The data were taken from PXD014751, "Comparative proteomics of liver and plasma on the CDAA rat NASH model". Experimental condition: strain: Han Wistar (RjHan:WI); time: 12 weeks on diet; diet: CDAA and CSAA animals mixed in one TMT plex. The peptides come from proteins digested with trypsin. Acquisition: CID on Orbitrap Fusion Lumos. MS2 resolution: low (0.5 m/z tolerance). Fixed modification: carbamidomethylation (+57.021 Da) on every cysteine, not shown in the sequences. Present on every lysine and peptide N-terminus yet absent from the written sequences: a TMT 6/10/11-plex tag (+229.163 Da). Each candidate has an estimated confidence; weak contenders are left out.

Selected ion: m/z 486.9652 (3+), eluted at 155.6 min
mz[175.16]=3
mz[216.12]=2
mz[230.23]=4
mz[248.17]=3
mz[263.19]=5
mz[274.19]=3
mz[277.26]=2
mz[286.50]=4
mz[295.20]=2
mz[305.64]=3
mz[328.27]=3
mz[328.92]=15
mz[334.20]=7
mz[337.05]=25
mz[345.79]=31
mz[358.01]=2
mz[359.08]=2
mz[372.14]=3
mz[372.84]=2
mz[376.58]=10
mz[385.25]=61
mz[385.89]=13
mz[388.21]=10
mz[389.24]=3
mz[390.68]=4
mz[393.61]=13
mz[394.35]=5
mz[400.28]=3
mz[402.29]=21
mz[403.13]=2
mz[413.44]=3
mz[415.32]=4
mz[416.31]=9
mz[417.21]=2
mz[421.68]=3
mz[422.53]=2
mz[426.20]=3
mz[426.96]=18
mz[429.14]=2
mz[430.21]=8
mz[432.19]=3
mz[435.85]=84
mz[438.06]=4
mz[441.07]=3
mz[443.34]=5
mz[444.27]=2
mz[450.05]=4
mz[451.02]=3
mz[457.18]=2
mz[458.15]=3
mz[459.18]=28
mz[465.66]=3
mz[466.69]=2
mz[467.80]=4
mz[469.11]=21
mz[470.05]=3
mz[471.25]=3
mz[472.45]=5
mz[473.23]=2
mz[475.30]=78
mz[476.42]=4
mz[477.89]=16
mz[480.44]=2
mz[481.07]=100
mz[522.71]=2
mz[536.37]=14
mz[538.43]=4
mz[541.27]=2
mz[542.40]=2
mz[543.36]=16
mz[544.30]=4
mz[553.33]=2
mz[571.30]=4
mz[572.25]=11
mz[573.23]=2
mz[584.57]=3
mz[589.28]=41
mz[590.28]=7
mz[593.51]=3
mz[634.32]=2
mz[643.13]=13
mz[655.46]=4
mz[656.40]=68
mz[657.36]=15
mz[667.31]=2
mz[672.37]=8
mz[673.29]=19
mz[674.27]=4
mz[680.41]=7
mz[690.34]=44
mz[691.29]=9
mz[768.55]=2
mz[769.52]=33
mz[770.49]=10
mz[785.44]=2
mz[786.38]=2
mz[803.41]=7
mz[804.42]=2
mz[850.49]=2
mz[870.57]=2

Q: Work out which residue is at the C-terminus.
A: Arginine, R.

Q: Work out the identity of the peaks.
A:
m/z 175.16: y1
m/z 274.19: y2
m/z 328.92: b4++
m/z 345.79: y6++
m/z 385.25: b5++
m/z 388.21: y3
m/z 389.24: y3 isotope
m/z 402.29: y7++
m/z 416.31: a2
m/z 426.96: b6-H2O++
m/z 435.85: b6++
m/z 459.18: y8++
m/z 475.30: y4
m/z 476.42: y4 isotope
m/z 481.07: p-H2O+++
m/z 536.37: b8++
m/z 543.36: b3
m/z 544.30: b3 isotope
m/z 572.25: y5-NH3
m/z 573.23: y5-NH3 isotope
m/z 589.28: y5
m/z 590.28: y5 isotope
m/z 643.13: b10++
m/z 656.40: b4
m/z 657.36: b4 isotope
m/z 672.37: y6-H2O
m/z 673.29: y6-NH3
m/z 674.27: y6-NH3 isotope
m/z 690.34: y6
m/z 691.29: y6 isotope
m/z 769.52: b5
m/z 770.49: b5 isotope
m/z 803.41: y7
m/z 804.42: y7 isotope
m/z 870.57: b6

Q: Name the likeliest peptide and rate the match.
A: LTVLITNSNVR 99%

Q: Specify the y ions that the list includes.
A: y1, y2, y3, y4, y5, y6, y7 and y8.

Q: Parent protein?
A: Galactokinase (Galk1, A0A8I6ARU6), residues 218 to 228.